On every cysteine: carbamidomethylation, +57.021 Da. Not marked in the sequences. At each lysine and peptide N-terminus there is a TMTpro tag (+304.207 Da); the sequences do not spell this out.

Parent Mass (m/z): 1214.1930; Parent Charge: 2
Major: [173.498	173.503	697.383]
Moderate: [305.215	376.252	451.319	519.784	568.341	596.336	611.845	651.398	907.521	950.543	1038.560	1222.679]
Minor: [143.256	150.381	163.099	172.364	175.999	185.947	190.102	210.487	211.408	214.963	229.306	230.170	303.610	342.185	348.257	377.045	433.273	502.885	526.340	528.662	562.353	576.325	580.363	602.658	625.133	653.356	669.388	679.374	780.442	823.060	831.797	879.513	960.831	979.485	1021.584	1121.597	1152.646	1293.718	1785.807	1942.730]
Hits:
* AGYTPIMLAALAAVEAEK [near certain]
Calculated monoisotopic mass: 2426.3740 Da | Explained intensity: 49% | Bonds covered: 15 of 17
Peak identities:
ion	m/z
b4	697.38
b3	596.34
b7	1038.56
b1	376.25
y1	451.32
y3	651.40
tag ion	305.22
b6	907.52
b9	1222.68
y6	950.54
a3	568.34
y5	879.51
b2	433.27
y2	580.36
y4	780.44
b4-H2O	679.37
y7	1021.58
b10	1293.72
a4	669.39
internal-PIM	342.19
y2-H2O	562.35
a1	348.26

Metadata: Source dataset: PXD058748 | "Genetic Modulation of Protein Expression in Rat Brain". Sample from Rattus norvegicus. Conditions of this sample: material: whole brain. The peptides come from proteins digested with trypsin. Instrument: Orbitrap Fusion; fragmentation: HCD.